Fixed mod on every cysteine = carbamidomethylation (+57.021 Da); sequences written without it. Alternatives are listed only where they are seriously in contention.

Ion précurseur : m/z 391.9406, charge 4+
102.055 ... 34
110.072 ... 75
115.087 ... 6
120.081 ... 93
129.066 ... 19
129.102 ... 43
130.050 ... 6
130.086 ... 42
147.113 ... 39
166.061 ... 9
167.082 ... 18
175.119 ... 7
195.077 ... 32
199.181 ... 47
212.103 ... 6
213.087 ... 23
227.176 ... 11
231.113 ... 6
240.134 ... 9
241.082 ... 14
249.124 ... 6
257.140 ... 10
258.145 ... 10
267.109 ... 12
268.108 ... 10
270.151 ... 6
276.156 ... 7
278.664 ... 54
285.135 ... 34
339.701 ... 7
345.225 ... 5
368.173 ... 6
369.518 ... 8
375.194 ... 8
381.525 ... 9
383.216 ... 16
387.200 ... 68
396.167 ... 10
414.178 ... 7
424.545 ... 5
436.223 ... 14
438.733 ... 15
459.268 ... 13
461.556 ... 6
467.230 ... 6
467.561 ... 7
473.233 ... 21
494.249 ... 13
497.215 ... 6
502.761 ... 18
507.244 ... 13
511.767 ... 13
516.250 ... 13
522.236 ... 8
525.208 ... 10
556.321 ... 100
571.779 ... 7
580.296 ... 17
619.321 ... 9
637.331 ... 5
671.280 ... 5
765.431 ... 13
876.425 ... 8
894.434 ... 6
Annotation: 147.113 y1, 276.156 y2, 339.701 y5++, 765.431 y6, 383.216 y6++, 511.767 y8++, 580.296 y9++, 387.200 y9+++, 436.223 y10+++, 129.102 y1-H2O, 130.086 y1-NH3, 258.145 y2-H2O, 438.733 y7-NH3++, 502.761 y8-H2O++, 571.779 y9-NH3++, 241.082 b2-H2O, 525.208 b4-H2O, 102.055 a1, 257.140 FH-CO internal, 267.109 HE internal, 285.135 FH internal, 396.167 EFH-H2O internal, 414.178 EFH internal, 110.072 Imm-H, 120.081 Imm-F
Rank 1: EEFHEQSFRVEK
Confidence in the match: 99%
Alternative assignments: none in contention
Chemical formula: C69H101N19O23; Monoisotopic mass: 1563.7318 Da; Matched intensity: 53%; Protein: Factor VII-activating protease (HABP2, Q14520); Position in protein: 383-394; Protein's organism: Homo sapiens; Precursor neutral mass: 1563.733 Da; Order not fixed by the main ion series: E5-Q6, F8-V10

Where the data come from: The sample material stems from Homo sapiens. Sample details: material: blood plasma; clinical group: obesity; extract: undepleted plasma digest. Digestion enzyme: trypsin. Precursors were fragmented using HCD.